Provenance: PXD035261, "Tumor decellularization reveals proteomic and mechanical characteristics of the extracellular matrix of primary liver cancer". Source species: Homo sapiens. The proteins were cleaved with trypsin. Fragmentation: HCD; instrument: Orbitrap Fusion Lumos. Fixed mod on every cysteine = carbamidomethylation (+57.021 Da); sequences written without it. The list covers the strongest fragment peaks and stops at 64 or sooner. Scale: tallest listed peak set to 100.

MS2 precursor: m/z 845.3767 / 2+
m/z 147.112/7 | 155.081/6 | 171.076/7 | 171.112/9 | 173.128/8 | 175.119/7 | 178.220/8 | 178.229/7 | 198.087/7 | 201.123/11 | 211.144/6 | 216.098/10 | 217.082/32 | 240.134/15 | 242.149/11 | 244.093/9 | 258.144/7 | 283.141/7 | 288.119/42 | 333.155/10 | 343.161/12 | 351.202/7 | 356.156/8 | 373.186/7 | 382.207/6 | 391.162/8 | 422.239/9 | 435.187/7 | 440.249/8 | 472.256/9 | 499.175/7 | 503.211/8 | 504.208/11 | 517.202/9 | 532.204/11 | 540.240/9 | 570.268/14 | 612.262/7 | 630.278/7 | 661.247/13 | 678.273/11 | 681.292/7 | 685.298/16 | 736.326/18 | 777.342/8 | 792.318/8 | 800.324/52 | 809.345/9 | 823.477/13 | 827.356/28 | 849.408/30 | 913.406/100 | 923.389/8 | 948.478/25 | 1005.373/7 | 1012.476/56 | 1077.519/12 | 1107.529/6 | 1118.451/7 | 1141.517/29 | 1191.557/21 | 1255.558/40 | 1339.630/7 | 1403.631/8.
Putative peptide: TDAFNEVIDDFM[Oxidation]TR
Certainty: 0.99
Close rivals: none in contention
Calculated mass: 1688.7352 Da
Matched intensity: 64%
Bonds covered: 10 of 13
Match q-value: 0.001
Taxon: Homo sapiens
Peptide ends: one end was not made by the enzyme
Peaks accounted for: 175.119 [y1]; 216.098 [int NE-CO]; 217.082 [b2]; 244.093 [int NE]; 288.119 [b3]; 333.155 [int AFN]; 343.161 [int NEV]; 391.162 [int FNE]; 435.187 [b4]; 532.204 [b5-NH3]; 570.268 [y4]; 661.247 [b6-NH3]; 678.273 [b6]; 685.298 [y5]; 736.326 [y6-CH4SO]; 777.342 [b7]; 800.324 [y6]; 849.408 [y7-CH4SO]; 913.406 [y7]; 948.478 [y8-CH4SO]; 1012.476 [y8]; 1077.519 [y9-CH4SO]; 1141.517 [y9]; 1191.557 [y10-CH4SO]; 1255.558 [y10]